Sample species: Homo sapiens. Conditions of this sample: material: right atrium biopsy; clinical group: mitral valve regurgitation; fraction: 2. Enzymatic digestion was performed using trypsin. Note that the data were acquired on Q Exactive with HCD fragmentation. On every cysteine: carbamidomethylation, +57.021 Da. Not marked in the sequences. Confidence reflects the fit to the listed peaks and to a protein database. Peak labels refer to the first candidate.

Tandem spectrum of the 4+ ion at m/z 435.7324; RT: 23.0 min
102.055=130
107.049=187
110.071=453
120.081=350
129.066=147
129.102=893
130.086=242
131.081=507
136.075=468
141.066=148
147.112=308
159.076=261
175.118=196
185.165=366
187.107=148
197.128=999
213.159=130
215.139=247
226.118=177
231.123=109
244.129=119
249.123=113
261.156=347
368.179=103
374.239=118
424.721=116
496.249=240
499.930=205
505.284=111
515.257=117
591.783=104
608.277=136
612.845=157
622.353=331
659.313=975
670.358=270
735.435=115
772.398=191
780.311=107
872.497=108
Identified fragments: {"y1 +K": 147.11, "y2 +N": 261.16, "y2(2+)": 131.08, "y3 +I": 374.24, "y5 +TF": 622.35, "y6 +I": 735.44, "y7 +H": 872.50, "y8(2+) +H": 505.28, "y10(2+) +SK": 612.85, "y11(2+) +D": 670.36, "y13(3+) +SA": 499.93, "y1-H2O": 129.10, "y1-NH3": 130.09, "y2-NH3": 244.13, "a1": 102.06, "a2": 215.14, "Imm-H": 110.07, "Imm-F": 120.08}
Assignment: ELSADSKHHITFINK
Probability correct: 99%
Competing matches: n/a
Molecular formula: C77H122N22O24
Calculated mass: 1738.9002 Da
Precursor error: +0.1 ppm
Intensity explained: 47%
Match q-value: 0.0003
Taxon: Homo sapiens
Neutral mass: 1738.900 Da